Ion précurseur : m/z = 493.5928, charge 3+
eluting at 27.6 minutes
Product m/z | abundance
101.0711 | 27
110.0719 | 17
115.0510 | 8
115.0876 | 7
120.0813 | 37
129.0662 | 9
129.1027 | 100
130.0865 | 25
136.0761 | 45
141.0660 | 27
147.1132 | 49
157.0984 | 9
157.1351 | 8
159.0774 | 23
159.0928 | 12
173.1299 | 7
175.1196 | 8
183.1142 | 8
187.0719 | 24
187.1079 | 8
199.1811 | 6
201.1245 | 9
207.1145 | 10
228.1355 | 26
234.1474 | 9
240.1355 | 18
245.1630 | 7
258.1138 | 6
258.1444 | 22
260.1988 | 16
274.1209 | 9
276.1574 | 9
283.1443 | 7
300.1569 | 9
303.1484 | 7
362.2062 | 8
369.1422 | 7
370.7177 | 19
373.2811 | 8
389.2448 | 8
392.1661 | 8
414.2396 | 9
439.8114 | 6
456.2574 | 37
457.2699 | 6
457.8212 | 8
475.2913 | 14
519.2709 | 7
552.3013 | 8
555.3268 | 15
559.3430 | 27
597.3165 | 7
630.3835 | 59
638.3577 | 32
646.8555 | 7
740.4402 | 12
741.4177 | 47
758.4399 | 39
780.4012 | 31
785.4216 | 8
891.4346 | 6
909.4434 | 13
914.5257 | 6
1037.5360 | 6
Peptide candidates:
  ADVGVKEPMYIEK, 0.99
Modifications: none
Molecular formula: C66H107N15O21S
Explained intensity: 36%
Cleavages seen: 9 of 12
Protein: Phenylalanine--tRNA ligase, mitochondrial (MSF1, P08425)
Location: 181-193
Organism: Saccharomyces cerevisiae
Measured neutral mass: 1477.757 Da
Residues the ladder does not order: A1-D2, G4-V5, P8-M9
Peak identities:
m/z 129.10: y(1)-H2O
m/z 130.09: y(1)-NH3
m/z 136.08: Y immonium
m/z 147.11: y(1)
m/z 159.08: a(2)
m/z 187.07: b(2)
m/z 258.14: a(3)
m/z 276.16: y(2)
m/z 389.24: y(3)
m/z 392.17: internal PMY
m/z 519.27: y(8) 2+
m/z 552.30: y(4)
m/z 597.32: y(10) 2+
m/z 646.86: y(11) 2+
m/z 780.40: y(6)
m/z 891.43: y(7)-H2O
m/z 909.44: y(7)
m/z 1037.54: y(8)

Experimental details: Sample source (organism): Saccharomyces cerevisiae. Experimental condition: material: mitochondria; genotype: fmp40 deletion; method: Orbitrap Exploris 480, DDA positive mode. Protein cleavage by trypsin. The experiment used HCD for fragmentation.